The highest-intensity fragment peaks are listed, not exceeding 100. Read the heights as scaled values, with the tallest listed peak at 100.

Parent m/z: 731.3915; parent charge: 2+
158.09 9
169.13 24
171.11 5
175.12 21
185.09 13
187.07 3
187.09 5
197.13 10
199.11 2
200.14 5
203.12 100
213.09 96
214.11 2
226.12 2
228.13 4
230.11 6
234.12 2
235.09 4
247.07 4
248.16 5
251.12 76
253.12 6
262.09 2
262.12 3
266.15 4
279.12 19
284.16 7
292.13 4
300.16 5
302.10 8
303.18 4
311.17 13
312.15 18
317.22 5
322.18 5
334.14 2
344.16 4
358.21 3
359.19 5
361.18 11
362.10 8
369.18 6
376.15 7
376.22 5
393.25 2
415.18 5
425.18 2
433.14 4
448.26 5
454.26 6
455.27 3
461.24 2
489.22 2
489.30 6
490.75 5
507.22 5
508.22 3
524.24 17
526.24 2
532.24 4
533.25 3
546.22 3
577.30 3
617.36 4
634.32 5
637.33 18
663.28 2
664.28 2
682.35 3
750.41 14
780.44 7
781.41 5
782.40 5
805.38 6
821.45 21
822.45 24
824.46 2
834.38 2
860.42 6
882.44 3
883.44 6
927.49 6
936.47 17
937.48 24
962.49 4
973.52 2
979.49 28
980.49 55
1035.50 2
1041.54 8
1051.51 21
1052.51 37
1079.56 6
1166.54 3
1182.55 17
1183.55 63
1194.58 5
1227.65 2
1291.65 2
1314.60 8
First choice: [Gln->pyro-Glu]-QLPVNFYQIQTK
Assignment confidence: highly likely
PTMs: cyclisation to pyroglutamate on the N-terminus | Bonds covered: 8 of 11 | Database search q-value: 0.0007 | Protein match: Proline--tRNA ligase (proS, Q1LIQ4) | Location: 127-138 | Protein's organism: Cupriavidus metallidurans | Measured neutral mass: 1460.768 Da
Peak identities:
y2+: 248.16
y3+: 376.22
y4+: 489.30
y5+: 617.36
y7+: 927.49
y8+: 1041.54
b3+: 322.18
b6+: 682.35
y3-H2O+: 358.21
y3-NH3+: 359.19
a2+: 197.13

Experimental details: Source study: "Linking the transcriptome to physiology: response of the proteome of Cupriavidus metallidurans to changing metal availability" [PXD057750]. The sample was obtained from Cupriavidus metallidurans CH34. Proteins were proteolysed with trypsin. Data were collected with HCD fragmentation on Orbitrap Exploris 480.